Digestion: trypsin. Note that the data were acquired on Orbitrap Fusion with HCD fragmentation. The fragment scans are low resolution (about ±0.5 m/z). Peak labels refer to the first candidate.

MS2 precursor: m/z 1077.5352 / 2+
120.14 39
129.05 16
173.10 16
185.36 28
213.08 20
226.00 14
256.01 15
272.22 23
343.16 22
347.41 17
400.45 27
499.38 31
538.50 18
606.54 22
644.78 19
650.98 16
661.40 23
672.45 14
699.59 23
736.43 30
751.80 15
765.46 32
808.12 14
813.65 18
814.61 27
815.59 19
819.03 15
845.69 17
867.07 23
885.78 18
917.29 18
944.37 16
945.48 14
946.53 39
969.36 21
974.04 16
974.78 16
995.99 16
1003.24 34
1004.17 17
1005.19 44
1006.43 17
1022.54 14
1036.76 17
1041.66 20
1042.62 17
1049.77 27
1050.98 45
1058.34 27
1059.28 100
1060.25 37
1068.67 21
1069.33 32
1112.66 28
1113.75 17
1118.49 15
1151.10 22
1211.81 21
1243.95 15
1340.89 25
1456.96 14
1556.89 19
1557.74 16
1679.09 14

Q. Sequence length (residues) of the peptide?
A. 20 residues in total.

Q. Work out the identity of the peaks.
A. 347.41 -> y3, 765.46 -> y7, 1041.66 -> y9, 1112.66 -> y10, 1211.81 -> y11, 606.54 -> y11 2+, 1340.89 -> y12, 1556.89 -> y14, 400.45 -> b4, 499.38 -> b5, 699.59 -> b7, 814.61 -> b8, 1113.75 -> b11, 1679.09 -> b16, 661.40 -> y6-NH3, 1068.67 -> p-H2O 2+, 1557.74 -> y14 isotope

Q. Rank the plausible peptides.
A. VKDGVVTDEVAYLSAMEEAK [confident, 99%]

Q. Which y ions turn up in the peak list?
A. y3, y7, y9, y10, y11, y12 and y14.

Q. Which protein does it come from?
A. DNA-directed RNA polymerase subunit beta (rpoB, A9W8N8), residues 602 to 621.